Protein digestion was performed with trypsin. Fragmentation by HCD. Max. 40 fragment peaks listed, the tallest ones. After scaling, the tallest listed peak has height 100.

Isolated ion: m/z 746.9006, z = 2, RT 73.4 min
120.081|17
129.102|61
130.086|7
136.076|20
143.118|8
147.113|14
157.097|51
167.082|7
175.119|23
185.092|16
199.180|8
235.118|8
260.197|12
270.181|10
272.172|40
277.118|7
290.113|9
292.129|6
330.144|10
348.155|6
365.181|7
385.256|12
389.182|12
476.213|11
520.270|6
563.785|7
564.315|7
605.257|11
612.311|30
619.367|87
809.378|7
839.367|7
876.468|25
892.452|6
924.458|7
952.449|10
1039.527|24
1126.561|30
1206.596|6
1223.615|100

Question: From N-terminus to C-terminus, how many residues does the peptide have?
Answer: The peptide is 12 residues long.

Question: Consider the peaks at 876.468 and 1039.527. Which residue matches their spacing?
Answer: The gap is 163.059, which matches tyrosine (Y), residue mass 163.063.

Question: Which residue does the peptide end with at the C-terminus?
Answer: R, arginine.

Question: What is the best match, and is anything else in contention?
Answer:
1. [Carbamyl]-ILPSYQEPHLPR (prob. 0.99)

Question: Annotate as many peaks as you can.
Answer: 175.119 = y_1 | 272.172 = y_2 | 385.256 = y_3 | 619.367 = y_5 | 876.468 = y_7 | 1039.527 = y_8 | 520.270 = y_8++ | 1126.561 = y_9 | 563.785 = y_9++ | 1223.615 = y_10 | 612.311 = y_10++ | 157.097 = b_1 | 270.181 = b_2 | 1206.596 = y_10-NH3 | 129.102 = a_1 | 167.082 = int PS-H2O | 185.092 = int PS | 235.118 = int PH | 292.129 = int YQ | 330.144 = int PSY-H2O | 348.155 = int PSY | 476.213 = int PSYQ | 605.257 = int PSYQE | 136.076 = immonium Y